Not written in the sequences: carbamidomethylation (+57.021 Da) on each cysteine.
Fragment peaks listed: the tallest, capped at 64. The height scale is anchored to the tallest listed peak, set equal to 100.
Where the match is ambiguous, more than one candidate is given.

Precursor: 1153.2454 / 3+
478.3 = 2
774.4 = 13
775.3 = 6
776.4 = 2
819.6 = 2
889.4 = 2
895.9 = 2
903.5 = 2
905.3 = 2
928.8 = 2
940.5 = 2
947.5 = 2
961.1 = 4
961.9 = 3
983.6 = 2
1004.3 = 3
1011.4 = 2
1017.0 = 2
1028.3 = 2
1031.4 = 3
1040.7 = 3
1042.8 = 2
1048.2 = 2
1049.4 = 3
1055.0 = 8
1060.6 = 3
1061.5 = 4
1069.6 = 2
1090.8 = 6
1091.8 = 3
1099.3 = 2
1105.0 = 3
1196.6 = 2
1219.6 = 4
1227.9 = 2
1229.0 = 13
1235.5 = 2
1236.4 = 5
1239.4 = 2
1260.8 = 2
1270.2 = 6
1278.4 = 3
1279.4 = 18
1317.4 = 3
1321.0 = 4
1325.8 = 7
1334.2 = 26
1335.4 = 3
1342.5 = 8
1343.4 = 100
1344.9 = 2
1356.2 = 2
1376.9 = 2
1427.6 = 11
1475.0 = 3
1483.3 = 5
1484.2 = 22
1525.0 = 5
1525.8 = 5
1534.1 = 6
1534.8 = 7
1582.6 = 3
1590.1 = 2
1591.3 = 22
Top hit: TITKDSTSFSFTHPSGLLSATQFTQPALTLME
ID confidence: 0.90
Next best: none close
Modifications: none
Chemical formula: C154H241N37O51S
Precursor error: +0.6 ppm
From protein: Fatty acid synthase subunit beta (fas1, Q9UUG0)
Measured neutral mass: 3456.714 Da
Order not fixed by the main ion series: T1-L18, S19-T21, Q22-Q25, P26-L28, T29-E32
Fragment ions:
774.4	y7
775.3	y7 isotope
961.1	b18++
1055.0	b30-NH3+++ or b30-H2O+++
1090.8	b21++
1483.3	b28++

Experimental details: The sample derives from Schizosaccharomyces pombe OY26. Digestion protease: Glu-C. Spectra were recorded on LTQ Orbitrap Elite using CID fragmentation. Fragment masses are of low resolution, good to about 0.5 m/z.